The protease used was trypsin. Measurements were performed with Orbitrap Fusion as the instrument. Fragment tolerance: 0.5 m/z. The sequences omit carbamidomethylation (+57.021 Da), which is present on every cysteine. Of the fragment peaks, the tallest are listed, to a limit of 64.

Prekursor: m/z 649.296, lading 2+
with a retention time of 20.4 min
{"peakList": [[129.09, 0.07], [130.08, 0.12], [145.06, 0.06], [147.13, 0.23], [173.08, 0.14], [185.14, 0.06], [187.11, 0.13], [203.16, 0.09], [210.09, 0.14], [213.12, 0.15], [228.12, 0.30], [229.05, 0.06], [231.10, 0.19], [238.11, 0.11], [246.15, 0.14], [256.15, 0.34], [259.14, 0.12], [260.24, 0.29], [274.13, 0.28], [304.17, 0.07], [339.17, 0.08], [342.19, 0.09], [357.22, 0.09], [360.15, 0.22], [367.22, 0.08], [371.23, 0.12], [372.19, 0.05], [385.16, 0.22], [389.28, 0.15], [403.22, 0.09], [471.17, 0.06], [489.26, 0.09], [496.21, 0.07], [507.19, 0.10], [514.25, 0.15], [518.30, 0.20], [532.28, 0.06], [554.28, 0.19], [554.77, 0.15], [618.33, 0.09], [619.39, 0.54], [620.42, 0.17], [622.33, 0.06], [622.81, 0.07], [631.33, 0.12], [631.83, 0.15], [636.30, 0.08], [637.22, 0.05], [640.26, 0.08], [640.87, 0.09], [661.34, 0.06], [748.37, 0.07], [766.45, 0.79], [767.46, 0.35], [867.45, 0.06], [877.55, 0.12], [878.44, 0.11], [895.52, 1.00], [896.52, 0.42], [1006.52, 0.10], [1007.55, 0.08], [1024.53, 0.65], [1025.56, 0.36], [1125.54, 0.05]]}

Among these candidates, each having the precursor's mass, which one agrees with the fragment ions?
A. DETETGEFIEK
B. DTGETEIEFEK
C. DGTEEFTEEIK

Select C (DGTEEFTEEIK). b and y ions that find a matching peak: 2 for A, 5 for B and 13 for C.

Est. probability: 0.99
Fragment annotation:
ion	m/z
y1-H2O	129.09
y1-NH3	130.08
a2	145.06
y1	147.13
b2	173.08
a3	246.15
b3-H2O	256.15
y2	260.24
b3	274.13
y3-H2O	371.23
b4-H2O	385.16
y3	389.28
b4	403.22
b5-H2O	514.25
y4	518.30
b5	532.28
y5	619.39
y5 M+1	620.42
precursor-H2O^2+	640.26
b6-H2O	661.34
y6-H2O	748.37
y6	766.45
y6 M+1	767.46
y7	895.52
y7 M+1	896.52
y8-H2O	1006.52
y8	1024.53
y8 M+1	1025.56
y9	1125.54